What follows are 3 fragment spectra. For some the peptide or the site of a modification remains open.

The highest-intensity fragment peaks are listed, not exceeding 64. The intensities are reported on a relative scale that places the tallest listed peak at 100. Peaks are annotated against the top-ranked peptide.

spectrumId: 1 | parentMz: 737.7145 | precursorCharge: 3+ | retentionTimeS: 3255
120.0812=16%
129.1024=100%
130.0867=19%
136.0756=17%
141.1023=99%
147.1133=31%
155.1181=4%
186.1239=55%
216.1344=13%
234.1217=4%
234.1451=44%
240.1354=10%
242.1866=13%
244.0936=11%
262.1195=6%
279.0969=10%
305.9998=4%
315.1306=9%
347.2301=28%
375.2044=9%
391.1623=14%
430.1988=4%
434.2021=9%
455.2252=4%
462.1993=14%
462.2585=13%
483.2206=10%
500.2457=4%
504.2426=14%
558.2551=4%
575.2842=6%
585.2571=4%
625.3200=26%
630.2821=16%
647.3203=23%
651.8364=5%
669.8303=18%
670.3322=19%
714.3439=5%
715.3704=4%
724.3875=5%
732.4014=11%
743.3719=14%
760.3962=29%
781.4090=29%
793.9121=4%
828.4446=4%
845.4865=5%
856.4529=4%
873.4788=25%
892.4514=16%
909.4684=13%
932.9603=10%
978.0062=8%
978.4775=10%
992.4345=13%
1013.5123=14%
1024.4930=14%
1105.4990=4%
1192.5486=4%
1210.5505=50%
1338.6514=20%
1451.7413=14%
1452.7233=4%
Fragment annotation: y1 +K (147.11); y2 +S (234.15); y3 +L (347.23); y4 +D (462.26); y5 +Y (625.32); y6 +V (724.39); y7 +G (781.41); y8 +Q (909.47); y9 +D (1024.49); y11 +GE (1210.55); y12 +K (1338.65); y12 2+ (669.83); y13 +I (1451.74); y15 2+ +FI (856.45); y17 2+ +EN (978.01); y18 2+ +A (1013.51); b1 +(cam)-K (186.12); b4 +AEN (500.25); b5 +F (647.32); b6 +I (760.40); b7 +I (873.48); b11 2+ (651.84); b14 2+ +QGV (793.91); b16 2+ +YD (932.96); y1-H2O (129.10); y1-NH3 (130.09); y2-H2O (216.13); y8-NH3 (892.45); y9-NH3 2+ (504.24); y11-H2O (1192.55); b2-NH3 (240.14); b4-NH3 (483.22); b5-NH3 (630.28); b6-NH3 (743.37); a6 (732.40); a7 (845.49); int NF-CO (234.12); int IK (242.19); int EN (244.09); int NF (262.12); int YD (279.10); int AEN (315.13); int NFI (375.20); int ENF (391.16); int AENF (462.20); immonium F (120.08); immonium Y (136.08); y12 2+ isotope (670.33)
Assignment: (cam)-KAENFIIKGEDQGVYDLSK - 80%; else K(cam)AENFIIKGEDQGVYDLSK - 10%

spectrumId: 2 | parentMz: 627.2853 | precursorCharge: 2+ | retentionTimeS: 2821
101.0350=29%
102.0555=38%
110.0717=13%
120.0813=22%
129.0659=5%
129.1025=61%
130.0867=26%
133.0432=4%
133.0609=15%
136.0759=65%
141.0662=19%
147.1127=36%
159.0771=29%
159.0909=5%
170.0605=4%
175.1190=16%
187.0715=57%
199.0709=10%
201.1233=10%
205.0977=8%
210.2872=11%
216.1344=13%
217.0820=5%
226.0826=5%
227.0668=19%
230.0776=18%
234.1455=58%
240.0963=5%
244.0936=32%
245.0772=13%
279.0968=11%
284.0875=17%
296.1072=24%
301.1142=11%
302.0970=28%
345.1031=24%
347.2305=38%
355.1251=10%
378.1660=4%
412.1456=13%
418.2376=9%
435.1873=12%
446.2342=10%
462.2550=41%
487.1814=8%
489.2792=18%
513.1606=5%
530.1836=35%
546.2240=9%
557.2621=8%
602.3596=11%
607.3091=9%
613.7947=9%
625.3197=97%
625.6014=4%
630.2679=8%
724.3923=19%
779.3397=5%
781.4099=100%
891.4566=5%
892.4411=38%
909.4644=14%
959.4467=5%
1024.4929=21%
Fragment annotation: y1 +K (147.11); y2 +S (234.15); y3 +L (347.23); y4 +D (462.26); y5 +Y (625.32); y6 +V (724.39); y7 +G (781.41); y8 +Q (909.46); y9 +D (1024.49); b1 +(carb)-G (101.04); b2 +E (230.08); b3 +D (345.10); b5 +QG (530.18); y1-H2O (129.10); y1-NH3 (130.09); y2-H2O (216.13); y5-H2O (607.31); y8-H2O (891.46); y8-NH3 (892.44); y8-H2O 2+ (446.23); b5-NH3 (513.16); int LS (201.12); int ED-CO (217.08); int ED-H2O (227.07); int DQ (244.09); int ED (245.08); int YD (279.10); int DQG (301.11); int VYD (378.17); int GVYD (435.19); immonium E (102.06); immonium Y (136.08)
Assignment: (carb)-GEDQGVYDLSK - 90%

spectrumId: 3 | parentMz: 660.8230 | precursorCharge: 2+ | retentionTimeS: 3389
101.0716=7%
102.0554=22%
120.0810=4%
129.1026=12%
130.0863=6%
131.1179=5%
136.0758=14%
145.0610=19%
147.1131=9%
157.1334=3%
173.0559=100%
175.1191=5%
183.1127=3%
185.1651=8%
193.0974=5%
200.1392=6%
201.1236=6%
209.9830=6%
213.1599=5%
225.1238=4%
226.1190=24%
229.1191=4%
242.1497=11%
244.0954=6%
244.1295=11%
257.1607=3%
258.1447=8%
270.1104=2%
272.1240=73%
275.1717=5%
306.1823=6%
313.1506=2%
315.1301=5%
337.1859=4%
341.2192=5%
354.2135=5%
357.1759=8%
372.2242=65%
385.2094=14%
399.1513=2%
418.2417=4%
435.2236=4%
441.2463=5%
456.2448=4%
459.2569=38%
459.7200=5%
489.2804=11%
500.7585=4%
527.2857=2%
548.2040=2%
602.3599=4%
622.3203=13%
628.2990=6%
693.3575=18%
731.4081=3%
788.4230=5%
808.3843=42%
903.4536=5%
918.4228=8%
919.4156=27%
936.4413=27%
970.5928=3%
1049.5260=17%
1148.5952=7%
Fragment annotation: y1 +K (147.11); y2 +Q (275.17); y3 +P (372.22); y4 +S (459.26); y5 +Y (622.32); y6 +A (693.36); y7 +D (808.38); y8 +Q (936.44); y9 +L (1049.53); y10 +V (1148.60); b1 +(carb)-E (173.06); b2 +V (272.12); b3 +L (385.21); b5 +QD (628.30); y1-H2O (129.10); y1-NH3 (130.09); y2-H2O (257.16); y2-NH3 (258.14); y3-H2O (354.21); y4-H2O (441.25); y8-NH3 (919.42); y8-H2O 2+ (459.72); a1 (145.06); a2 (244.13); int VL-CO (185.17); int VL (213.16); int PQ (226.12); int LQ (242.15); int QD (244.10); int SPQ (313.15); int QDA (315.13); int VLQ (341.22); int LQD (357.18); int VLQD (456.24); immonium Q (101.07); immonium E (102.06); immonium Y (136.08)
Assignment: (carb)-EVLQDAYSPQK - 90%

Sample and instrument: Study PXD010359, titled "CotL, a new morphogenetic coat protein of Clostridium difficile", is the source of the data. Biological source: Clostridioides difficile 630. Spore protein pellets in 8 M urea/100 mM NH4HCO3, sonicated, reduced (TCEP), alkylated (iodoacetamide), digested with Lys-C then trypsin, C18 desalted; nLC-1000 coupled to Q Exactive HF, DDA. The sample: strain: 630; material: spores; extract: total spore proteins, urea 8 M. Protease: trypsin. Run on Q Exactive HF, fragmented with HCD.